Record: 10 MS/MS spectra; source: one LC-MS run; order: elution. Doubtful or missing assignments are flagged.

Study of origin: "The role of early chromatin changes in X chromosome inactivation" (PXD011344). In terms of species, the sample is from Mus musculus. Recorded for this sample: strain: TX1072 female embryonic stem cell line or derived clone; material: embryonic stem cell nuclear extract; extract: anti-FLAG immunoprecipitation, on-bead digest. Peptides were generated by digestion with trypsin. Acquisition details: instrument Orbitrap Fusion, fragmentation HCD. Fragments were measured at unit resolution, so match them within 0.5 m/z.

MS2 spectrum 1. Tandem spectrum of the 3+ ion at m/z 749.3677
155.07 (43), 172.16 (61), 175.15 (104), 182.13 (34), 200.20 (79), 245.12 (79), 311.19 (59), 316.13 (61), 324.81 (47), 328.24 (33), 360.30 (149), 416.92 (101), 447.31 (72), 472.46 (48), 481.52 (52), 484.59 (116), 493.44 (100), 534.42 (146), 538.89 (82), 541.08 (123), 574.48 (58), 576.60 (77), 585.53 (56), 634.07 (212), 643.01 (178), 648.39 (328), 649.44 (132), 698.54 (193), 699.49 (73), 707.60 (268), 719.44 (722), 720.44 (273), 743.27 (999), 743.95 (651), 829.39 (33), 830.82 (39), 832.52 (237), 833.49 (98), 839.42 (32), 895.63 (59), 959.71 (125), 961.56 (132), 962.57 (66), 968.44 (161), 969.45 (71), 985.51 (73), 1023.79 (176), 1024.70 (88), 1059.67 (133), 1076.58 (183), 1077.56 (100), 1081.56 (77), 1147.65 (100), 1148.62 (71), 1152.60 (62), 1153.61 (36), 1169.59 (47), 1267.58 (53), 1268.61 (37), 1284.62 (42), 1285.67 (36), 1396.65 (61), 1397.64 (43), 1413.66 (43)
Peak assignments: 175.15 (y1), 245.12 (y2-NH3), 324.81 (y5++), 360.30 (y6++), 538.89 (y9++), 574.48 (y10++), 648.39 (y5), 649.44 (y5 isotope), 719.44 (y6), 720.44 (y6 isotope), 743.27 (precursor-H2O+++), 829.39 (y7-H2O), 1059.67 (y19++), 1076.58 (y9), 1077.56 (y9 isotope), 1081.56 (b10-H2O), 1147.65 (y10), 1148.62 (y10 isotope), 1152.60 (b11-H2O)
Call: QSWLQEQAAGATQQAEKESR
P(correct): 80%

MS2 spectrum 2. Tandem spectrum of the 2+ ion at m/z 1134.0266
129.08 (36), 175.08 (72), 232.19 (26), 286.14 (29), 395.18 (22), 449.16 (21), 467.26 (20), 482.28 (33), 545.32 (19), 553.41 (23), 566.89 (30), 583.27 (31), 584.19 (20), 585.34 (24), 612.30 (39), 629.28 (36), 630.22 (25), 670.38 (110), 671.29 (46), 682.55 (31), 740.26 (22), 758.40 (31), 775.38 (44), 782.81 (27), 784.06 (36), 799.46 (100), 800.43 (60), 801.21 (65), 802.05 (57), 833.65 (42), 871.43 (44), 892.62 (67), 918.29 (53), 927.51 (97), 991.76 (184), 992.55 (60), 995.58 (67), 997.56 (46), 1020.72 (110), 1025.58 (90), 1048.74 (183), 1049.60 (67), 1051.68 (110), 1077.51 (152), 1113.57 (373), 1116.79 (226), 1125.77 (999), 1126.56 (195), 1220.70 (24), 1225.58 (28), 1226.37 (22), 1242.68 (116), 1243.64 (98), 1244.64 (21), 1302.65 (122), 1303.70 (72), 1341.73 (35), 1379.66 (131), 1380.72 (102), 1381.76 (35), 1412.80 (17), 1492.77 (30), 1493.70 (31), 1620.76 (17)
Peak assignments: 175.08 (y1), 232.19 (y2), 286.14 (b4), 395.18 (y3), 467.26 (b6-NH3), 482.28 (y4), 583.27 (y5), 629.28 (b7-H2O), 670.38 (y6), 671.29 (y6 isotope), 758.40 (b8-NH3), 775.38 (b8), 799.46 (y7), 800.43 (y7 isotope), 871.43 (b9-NH3), 892.62 (y14++), 927.51 (y8), 991.76 (y16++), 997.56 (a10), 1025.58 (b10), 1048.74 (y18++), 1077.51 (y19++), 1113.57 (y9), 1225.58 (y10-NH3), 1242.68 (y10), 1243.64 (y10 isotope), 1379.66 (y11), 1380.72 (y11 isotope), 1492.77 (y12), 1493.70 (y12 isotope), 1620.76 (y13)
Call: NGGGPTYQLHEWKESTSYGR
P(correct): 99%
Calculated mass: 2266.0403 Da
Bonds covered: 17 of 19
Stretches of unproven order: P5-T6

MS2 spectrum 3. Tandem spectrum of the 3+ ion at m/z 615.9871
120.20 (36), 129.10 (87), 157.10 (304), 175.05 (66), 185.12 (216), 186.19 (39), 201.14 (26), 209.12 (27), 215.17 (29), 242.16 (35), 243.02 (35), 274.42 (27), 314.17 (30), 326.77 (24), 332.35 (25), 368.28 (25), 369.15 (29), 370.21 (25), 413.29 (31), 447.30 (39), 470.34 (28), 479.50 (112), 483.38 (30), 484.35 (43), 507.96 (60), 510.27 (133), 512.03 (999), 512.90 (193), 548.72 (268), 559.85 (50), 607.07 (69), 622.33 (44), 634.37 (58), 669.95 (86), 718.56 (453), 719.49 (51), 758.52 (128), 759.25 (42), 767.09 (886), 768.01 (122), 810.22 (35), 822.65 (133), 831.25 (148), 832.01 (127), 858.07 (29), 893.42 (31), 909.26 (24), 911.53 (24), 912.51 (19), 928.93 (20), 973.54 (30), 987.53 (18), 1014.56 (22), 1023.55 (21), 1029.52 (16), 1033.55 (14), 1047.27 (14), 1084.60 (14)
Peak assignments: 157.10 (a2 or y1-H2O), 175.05 (y1), 185.12 (b2), 314.17 (b3), 369.15 (y3-H2O), 479.50 (y12+++), 512.03 (y8++ or y13+++), 548.72 (y14-H2O+++), 634.37 (y10++), 669.95 (y11++), 718.56 (y12++), 767.09 (y13++), 822.65 (y14-H2O++), 831.25 (y14++), 1023.55 (y8)
Call: ALEPPAEDHRDEVVLR
P(correct): 90%
Calculated mass: 1844.9381 Da
Bonds covered: 7 of 15
Stretches of unproven order: A1-L2, E7-D8, H9-L15

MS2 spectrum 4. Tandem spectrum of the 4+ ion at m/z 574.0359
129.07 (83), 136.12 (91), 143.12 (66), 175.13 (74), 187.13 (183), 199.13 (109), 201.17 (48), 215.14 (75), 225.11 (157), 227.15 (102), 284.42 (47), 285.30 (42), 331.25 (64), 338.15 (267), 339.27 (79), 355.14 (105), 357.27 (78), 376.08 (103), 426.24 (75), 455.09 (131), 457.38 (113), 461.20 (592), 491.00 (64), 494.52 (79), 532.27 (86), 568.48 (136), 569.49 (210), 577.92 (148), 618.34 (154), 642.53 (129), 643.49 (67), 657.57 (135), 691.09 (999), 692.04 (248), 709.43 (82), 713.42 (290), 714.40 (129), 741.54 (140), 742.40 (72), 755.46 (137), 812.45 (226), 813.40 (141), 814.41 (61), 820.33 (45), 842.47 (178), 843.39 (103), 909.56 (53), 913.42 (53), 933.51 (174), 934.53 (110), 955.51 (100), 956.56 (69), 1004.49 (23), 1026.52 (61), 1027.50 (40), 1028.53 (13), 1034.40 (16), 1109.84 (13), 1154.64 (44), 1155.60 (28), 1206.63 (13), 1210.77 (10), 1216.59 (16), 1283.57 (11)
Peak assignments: 136.12 (imm Y), 175.13 (y1), 225.11 (b2), 338.15 (b3), 357.27 (b6++), 457.38 (b8++), 461.20 (y12+++), 577.92 (y10++), 618.34 (y5), 642.53 (y11++), 691.09 (y12++), 713.42 (b6), 714.40 (b6 isotope), 741.54 (y13++), 755.46 (y6), 812.45 (b7), 813.40 (b7 isotope), 842.47 (y7), 843.39 (y7 isotope), 913.42 (b8), 955.51 (y8), 956.56 (y8 isotope), 1154.64 (y10), 1155.60 (y10 isotope)
Call: SHLPYDVTPEQALSHSEVQR
P(correct): 99%
Calculated mass: 2292.1135 Da
Bonds covered: 12 of 19
Stretches of unproven order: S1-H2, P4-D6, Q11-A12, S16-Q19

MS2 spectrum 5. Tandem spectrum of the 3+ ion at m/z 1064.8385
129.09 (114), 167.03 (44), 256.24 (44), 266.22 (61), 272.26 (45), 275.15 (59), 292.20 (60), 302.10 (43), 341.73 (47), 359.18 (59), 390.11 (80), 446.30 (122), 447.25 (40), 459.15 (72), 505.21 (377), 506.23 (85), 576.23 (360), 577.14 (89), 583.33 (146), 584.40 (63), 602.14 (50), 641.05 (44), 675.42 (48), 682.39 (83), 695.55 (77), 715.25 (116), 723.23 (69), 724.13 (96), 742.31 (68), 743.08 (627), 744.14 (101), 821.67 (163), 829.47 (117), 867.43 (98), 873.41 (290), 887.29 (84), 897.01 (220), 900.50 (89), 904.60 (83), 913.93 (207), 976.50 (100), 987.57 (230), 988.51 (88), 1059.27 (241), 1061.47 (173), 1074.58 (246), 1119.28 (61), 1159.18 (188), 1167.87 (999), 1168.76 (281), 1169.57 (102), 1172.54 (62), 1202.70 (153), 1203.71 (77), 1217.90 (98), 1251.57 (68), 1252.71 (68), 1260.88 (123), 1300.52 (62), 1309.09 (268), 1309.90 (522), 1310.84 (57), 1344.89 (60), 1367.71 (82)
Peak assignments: 272.26 (y2), 275.15 (b2), 292.20 (y5++), 341.73 (y6++), 359.18 (y3), 390.11 (b3), 446.30 (y4), 447.25 (y4 isotope), 505.21 (b4), 506.23 (b4 isotope), 576.23 (b5), 577.14 (b5 isotope), 583.33 (y5), 584.40 (y5 isotope), 682.39 (y6), 742.31 (b7-H2O), 821.67 (y15++), 829.47 (y7), 873.41 (y25+++), 897.01 (y26+++), 900.50 (y8), 904.60 (y17-H2O++), 913.93 (y17++), 987.57 (y9), 988.51 (y9 isotope), 1059.27 (precursor-H2O+++), 1074.58 (y10), 1119.28 (y21++), 1167.87 (y22++), 1202.70 (y11), 1203.71 (y11 isotope), 1260.88 (y24++), 1309.09 (y25++), 1344.89 (y26++), 1367.71 (b13)
Call: (pyro)-QYDDAPSVPRGPTPSPVNEQSSAFVHSSPR
P(correct): 99%
Calculated mass: 3191.4908 Da
Bonds covered: 19 of 29
Stretches of unproven order: Q1-Y2, S7-V8, R10-T13, P14-S15, P16-E19, P29-R30

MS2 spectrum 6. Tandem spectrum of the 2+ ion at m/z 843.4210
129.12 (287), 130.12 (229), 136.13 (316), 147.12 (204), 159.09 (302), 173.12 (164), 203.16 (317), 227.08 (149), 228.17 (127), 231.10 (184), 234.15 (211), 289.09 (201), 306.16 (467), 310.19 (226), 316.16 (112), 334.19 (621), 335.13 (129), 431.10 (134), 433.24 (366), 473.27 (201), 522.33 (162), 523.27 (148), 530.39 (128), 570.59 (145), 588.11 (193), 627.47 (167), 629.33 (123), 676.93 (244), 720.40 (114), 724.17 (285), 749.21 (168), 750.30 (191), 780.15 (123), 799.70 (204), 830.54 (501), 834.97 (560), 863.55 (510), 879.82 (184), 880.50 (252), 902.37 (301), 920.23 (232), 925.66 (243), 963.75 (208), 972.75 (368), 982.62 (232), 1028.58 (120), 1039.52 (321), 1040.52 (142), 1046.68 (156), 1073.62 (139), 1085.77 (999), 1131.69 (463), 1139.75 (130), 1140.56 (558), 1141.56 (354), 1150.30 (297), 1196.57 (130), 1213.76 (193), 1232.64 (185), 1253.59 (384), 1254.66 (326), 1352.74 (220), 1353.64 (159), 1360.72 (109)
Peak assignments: 129.12 (y1-H2O), 136.13 (imm Y), 147.12 (y1), 306.16 (a2), 310.19 (y2), 316.16 (b2-H2O), 334.19 (b2), 433.24 (b3), 473.27 (y3), 627.47 (y10++), 629.33 (b5-H2O), 676.93 (y11++), 750.30 (y12++), 880.50 (b7-H2O), 902.37 (y7), 1039.52 (y8), 1040.52 (y8 isotope), 1140.56 (y9), 1141.56 (y9 isotope), 1196.57 (b10-NH3), 1213.76 (b10), 1253.59 (y10), 1254.66 (y10 isotope), 1352.74 (y11), 1353.64 (y11 isotope)
Call: WFVLTHNSLDYYK
P(correct): 99%
Calculated mass: 1684.8249 Da
Bonds covered: 9 of 12
Stretches of unproven order: N7-D10

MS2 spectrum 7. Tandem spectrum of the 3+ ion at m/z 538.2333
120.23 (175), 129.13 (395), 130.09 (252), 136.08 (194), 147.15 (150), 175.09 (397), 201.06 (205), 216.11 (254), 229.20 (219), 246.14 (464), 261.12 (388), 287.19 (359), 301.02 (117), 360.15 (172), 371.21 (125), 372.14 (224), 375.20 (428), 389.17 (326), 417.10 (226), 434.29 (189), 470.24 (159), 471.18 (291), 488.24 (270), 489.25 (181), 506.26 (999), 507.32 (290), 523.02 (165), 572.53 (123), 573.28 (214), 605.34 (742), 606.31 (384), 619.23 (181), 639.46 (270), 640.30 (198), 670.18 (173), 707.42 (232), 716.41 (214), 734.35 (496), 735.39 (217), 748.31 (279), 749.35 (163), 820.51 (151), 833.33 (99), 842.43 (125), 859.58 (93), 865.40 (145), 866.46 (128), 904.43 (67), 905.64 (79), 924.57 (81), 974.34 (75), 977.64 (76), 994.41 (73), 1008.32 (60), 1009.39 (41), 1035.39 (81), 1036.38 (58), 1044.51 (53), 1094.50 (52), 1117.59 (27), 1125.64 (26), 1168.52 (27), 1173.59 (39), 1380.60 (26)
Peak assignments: 175.09 (y1), 229.20 (y2-NH3), 246.14 (y2), 371.21 (b3-H2O), 372.14 (b3-NH3), 375.20 (y3), 389.17 (b3), 470.24 (b4-H2O), 471.18 (b4-NH3), 488.24 (b4), 506.26 (y4), 507.32 (y4 isotope), 605.34 (y5), 606.31 (y5 isotope), 619.23 (b5), 734.35 (y6), 735.39 (y6 isotope), 748.31 (b6), 749.35 (b6 isotope), 865.40 (y7), 994.41 (y8), 1008.32 (b8), 1009.39 (b8 isotope), 1125.64 (y9)
Call: QMEVMEMEVMEAR
P(correct): 99%
Calculated mass: 1611.6765 Da
Bonds covered: 10 of 12
Stretches of unproven order: Q1-E3

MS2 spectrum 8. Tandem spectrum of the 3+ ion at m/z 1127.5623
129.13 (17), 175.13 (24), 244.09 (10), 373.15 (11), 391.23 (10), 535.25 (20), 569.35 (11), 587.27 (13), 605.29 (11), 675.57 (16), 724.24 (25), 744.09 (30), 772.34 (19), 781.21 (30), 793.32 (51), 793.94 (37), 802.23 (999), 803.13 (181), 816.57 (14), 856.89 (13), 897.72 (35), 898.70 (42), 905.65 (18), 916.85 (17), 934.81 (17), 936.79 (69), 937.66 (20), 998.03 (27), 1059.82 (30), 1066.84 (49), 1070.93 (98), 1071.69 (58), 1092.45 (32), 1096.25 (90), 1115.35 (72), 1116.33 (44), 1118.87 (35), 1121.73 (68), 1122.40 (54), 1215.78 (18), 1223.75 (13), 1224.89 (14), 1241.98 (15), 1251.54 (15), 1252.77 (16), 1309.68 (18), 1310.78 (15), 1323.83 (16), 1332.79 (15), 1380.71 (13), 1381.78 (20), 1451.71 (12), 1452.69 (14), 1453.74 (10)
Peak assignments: 744.09 (y20+++), 802.23 (y14++), 898.70 (y8), 936.79 (y17++), 1115.35 (y20++), 1121.73 (precursor-H2O+++)
Call: SSSEITLSECDVEEPGDPRGTRHPGVLPLFR
P(correct): 90%
Calculated mass: 3379.6467 Da
Bonds covered: 4 of 30
Stretches of unproven order: S1-D11, V12-E14, P15-D17, P18-H23, P24-R31

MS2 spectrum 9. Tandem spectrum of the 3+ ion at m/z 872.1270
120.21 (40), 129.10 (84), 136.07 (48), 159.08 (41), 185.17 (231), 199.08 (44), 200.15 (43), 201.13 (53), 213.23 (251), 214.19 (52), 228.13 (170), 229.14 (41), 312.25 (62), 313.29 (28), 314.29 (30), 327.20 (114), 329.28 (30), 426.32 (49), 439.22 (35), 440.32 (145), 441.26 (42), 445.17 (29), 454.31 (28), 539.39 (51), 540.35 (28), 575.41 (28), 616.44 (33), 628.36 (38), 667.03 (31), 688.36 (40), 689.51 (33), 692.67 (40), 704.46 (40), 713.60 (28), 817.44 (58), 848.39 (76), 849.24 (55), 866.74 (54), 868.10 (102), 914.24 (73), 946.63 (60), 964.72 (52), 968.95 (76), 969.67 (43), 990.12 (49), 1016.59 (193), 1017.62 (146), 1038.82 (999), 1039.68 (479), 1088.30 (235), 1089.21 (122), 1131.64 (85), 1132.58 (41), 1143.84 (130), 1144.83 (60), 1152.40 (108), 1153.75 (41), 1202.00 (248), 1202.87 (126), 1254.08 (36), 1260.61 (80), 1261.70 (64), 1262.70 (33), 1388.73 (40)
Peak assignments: 159.08 (imm W), 185.17 (a2), 213.23 (b2), 312.25 (b3), 440.32 (b4), 441.26 (b4 isotope), 539.39 (b5), 616.44 (y5), 946.63 (y16++), 990.12 (y17++), 1016.59 (y9), 1017.62 (y9 isotope), 1038.82 (y18++), 1088.30 (y19++), 1131.64 (y10), 1132.58 (y10 isotope), 1143.84 (y20-NH3++), 1152.40 (y20++), 1202.00 (y21++), 1260.61 (y11), 1261.70 (y11 isotope), 1388.73 (y12)
Call: IVVQVPSTWCLKEDPATMSLLQR
P(correct): 99%
Calculated mass: 2613.3659 Da
Bonds covered: 11 of 22
Stretches of unproven order: I1-V2, T8-L11, P15-M18, S19-R23

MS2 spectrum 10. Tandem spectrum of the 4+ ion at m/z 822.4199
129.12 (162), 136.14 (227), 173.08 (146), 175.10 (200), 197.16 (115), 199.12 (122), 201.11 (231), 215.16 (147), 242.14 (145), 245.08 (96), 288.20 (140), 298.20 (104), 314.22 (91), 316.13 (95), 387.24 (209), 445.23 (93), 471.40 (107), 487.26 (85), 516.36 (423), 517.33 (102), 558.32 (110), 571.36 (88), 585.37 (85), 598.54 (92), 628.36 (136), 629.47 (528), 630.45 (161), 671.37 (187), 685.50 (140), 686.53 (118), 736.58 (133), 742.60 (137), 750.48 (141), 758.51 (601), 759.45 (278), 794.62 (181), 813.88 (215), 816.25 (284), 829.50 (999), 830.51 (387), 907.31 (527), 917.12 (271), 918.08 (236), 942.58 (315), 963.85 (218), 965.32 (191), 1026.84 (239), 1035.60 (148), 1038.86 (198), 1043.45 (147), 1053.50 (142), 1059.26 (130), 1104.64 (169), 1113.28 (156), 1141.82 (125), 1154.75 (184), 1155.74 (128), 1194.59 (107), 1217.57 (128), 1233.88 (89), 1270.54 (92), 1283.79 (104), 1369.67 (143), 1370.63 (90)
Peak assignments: 173.08 (a2), 175.10 (y1), 201.11 (b2), 288.20 (y2), 298.20 (b3-H2O), 316.13 (b3), 387.24 (y3), 445.23 (b4), 516.36 (y4), 517.33 (y4 isotope), 558.32 (b5), 629.47 (y5), 630.45 (y5 isotope), 671.37 (b6), 685.50 (b12++), 758.51 (y6), 759.45 (y6 isotope), 829.50 (y7), 830.51 (y7 isotope), 942.58 (y8), 1035.60 (b19++), 1194.59 (y22++), 1217.57 (y11), 1270.54 (b11), 1369.67 (b12), 1370.63 (b12 isotope)
Call: AEDELLDLQDKVIQAEGSDSSTLAEIEVLR
P(correct): 99%
Calculated mass: 3285.6464 Da
Bonds covered: 17 of 29
Stretches of unproven order: A1-E2, D7-L8, Q9-K11, I13-D19, S20-T22